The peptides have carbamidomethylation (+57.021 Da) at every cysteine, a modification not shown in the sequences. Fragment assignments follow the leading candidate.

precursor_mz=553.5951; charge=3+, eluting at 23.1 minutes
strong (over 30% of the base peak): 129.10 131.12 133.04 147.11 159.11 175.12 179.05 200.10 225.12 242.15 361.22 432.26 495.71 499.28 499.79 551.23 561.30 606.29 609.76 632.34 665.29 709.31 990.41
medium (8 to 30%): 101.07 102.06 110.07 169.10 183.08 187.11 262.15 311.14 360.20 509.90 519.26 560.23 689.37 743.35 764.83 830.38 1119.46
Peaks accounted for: y1 175.12; y4 519.26; y5 606.29; y6 743.35; y7 830.38; y8 990.41; y8(2+) 495.71; y9 1119.46; y9(2+) 560.23; y10(2+) 609.76; y12(2+) 709.31; b2 242.15; y9-H2O(2+) 551.23; y11-NH3(2+) 665.29; y13-NH3(2+) 764.83; b2-NH3 225.12; int. QA 200.10; imm Q 101.07; imm E 102.06; imm H 110.07; imm C(cam) 133.04
Candidate sequences:
1. LQAQVECSHSSQQ[Deamidated]R, 55%
2. LQAQVECSHSSQ[Deamidated]QR, 40%
Positional isomers that this scan does not fully resolve.
Species: Homo sapiens

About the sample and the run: Organism(s): Homo sapiens. Recorded for this sample: method: Q Exactive, LC-MS/MS. The digestion used trypsin. Fragmentation used: HCD.